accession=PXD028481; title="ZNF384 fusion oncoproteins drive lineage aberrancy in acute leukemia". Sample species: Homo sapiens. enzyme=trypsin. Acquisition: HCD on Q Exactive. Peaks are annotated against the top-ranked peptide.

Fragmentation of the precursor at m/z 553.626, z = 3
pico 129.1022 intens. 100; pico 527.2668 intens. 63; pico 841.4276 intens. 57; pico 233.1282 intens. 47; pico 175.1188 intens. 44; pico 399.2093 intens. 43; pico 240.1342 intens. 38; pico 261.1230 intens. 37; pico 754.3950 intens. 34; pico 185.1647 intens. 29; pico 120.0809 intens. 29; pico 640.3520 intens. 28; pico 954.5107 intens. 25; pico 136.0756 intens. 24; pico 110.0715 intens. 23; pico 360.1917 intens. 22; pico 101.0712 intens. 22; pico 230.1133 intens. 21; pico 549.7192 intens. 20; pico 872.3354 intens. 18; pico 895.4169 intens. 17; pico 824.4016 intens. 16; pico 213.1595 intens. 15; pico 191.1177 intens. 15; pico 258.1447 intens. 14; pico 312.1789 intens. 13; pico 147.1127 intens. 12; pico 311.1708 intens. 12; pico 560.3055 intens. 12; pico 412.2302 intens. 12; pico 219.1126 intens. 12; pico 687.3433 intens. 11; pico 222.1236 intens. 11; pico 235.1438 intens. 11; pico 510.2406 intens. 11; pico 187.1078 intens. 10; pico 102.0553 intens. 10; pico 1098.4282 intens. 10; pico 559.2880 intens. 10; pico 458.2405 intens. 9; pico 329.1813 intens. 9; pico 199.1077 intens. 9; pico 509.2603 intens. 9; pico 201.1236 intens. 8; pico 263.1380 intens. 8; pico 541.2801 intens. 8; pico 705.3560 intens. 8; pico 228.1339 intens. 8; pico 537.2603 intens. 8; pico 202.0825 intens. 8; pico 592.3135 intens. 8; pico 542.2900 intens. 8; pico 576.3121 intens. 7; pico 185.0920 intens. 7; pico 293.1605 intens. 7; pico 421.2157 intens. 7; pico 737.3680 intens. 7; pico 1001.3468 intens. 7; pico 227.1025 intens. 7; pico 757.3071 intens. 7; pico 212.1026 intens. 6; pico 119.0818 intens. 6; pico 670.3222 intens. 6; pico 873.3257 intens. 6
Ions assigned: y1 +R at 175.1188 | y2 +H at 312.1789 | y3 +S at 399.2093 | y4 +Q at 527.2668 | y5 +L at 640.3520 | y6 +N at 754.3950 | y7 +S at 841.4276 | y7++ at 421.2157 | y8 +L at 954.5107 | y10++ +TQ at 592.3135 | b2 +EK at 258.1447 | b3 +A at 329.1813 | b6 +FTQ at 705.3560 | y4-H2O at 509.2603 | y4-NH3 at 510.2406 | y6-NH3 at 737.3680 | y7-NH3 at 824.4016 | b2-H2O at 240.1342 | b3-H2O at 311.1708 | b4-H2O at 458.2405 | b4-NH3++ at 230.1133 | b5-H2O at 559.2880 | b6-H2O at 687.3433 | a1 at 102.0553 | int AF-CO at 191.1177 | int LS at 201.1236 | int SN at 202.0825 | int AF at 219.1126 | int NL at 228.1339 | Q immonium at 101.0712 | H immonium at 110.0715 | F immonium at 120.0809
Leading candidate: EKAFTQLSNLQSHR
Confidence in the match: 0.99
Theoretical neutral mass: 1657.8536 Da; Backbone bonds with an ion: 11 of 13; Protein: Zinc finger protein 384 (ZNF384, Q8TF68); Taxon: Homo sapiens; Neutral mass: 1657.856 Da; Order not shown by the fragments: E1-K2, T5-Q6